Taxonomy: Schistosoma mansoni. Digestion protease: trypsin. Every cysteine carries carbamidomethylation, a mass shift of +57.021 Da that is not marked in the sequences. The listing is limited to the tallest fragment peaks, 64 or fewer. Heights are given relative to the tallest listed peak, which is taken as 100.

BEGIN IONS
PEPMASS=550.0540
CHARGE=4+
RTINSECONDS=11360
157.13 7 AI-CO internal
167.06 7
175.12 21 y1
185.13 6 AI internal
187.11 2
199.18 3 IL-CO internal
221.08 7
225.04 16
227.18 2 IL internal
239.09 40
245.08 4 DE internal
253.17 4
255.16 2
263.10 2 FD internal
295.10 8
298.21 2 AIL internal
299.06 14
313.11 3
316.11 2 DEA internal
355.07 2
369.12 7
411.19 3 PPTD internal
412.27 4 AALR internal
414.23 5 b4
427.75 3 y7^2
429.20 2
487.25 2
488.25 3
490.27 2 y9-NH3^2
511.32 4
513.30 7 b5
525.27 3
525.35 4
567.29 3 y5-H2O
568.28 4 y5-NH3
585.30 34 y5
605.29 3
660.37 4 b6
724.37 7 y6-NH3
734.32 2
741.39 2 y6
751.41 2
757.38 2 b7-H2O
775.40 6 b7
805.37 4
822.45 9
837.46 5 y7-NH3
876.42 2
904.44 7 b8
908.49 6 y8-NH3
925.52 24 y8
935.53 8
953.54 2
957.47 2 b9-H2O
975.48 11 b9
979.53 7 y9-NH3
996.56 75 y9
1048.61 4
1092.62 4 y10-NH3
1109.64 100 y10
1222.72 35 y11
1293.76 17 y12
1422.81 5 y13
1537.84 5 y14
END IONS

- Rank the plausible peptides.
  * GLKDVFDEAILAALRPPTDR (prob. 99%)

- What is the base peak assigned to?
  The signal at m/z 1109.64 corresponds to y10, namely the last 10 residues (LAALRPPTDR), charge 1+.

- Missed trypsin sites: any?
  After K3; 1 in total.

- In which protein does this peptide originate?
  Cell polarity protein (G4VC76), residues 168 to 187 (shared; other genes: 1).

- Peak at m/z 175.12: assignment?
  The identity of the m/z 175.12 peak is y1: the last residue (R), charge 1+.